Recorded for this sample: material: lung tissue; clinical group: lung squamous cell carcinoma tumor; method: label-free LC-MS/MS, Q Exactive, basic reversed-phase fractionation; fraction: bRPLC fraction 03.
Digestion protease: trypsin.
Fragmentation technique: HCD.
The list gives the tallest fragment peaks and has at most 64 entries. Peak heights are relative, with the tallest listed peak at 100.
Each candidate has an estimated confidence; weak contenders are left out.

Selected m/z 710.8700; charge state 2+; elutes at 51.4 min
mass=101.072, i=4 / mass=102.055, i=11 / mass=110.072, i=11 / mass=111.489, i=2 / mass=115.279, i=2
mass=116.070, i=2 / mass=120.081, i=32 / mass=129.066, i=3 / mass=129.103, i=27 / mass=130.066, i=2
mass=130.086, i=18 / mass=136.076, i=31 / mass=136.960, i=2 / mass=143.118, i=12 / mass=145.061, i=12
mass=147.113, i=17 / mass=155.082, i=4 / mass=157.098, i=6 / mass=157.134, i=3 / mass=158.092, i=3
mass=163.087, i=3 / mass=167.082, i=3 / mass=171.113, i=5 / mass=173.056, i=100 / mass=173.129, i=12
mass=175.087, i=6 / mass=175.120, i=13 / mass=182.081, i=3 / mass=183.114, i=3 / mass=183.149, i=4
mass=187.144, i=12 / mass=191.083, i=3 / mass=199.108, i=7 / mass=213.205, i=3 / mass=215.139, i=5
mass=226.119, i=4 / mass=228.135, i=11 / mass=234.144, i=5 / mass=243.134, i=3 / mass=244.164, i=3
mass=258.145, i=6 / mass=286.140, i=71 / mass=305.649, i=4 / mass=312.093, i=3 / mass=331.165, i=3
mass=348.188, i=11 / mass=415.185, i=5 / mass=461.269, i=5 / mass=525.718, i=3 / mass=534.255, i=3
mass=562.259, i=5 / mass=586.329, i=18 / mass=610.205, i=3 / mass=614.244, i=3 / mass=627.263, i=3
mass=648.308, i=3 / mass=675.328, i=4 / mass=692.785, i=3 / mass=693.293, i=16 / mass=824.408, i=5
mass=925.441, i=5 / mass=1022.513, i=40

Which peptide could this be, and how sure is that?
(carb)-EIIPTSEFINSK - 99%

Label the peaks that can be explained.
y1 at 147.113, y2 at 234.144, y3 at 348.188, y4 at 461.269, y7 at 824.408, y9 at 1022.513, b1 at 173.056, b2 at 286.140, y1-H2O at 129.103, y1-NH3 at 130.086, y3-NH3 at 331.165, a1 at 145.061, a2 at 258.145, internal-PT-CO at 171.113, internal-PT at 199.108, internal-IN at 228.135, internal-PTSE at 415.185, imm E at 102.055, imm F at 120.081

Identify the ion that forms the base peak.
Ion b1 is the peak at m/z 173.056: the first residue (E), charge 1+.

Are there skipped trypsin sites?
The peptide contains none.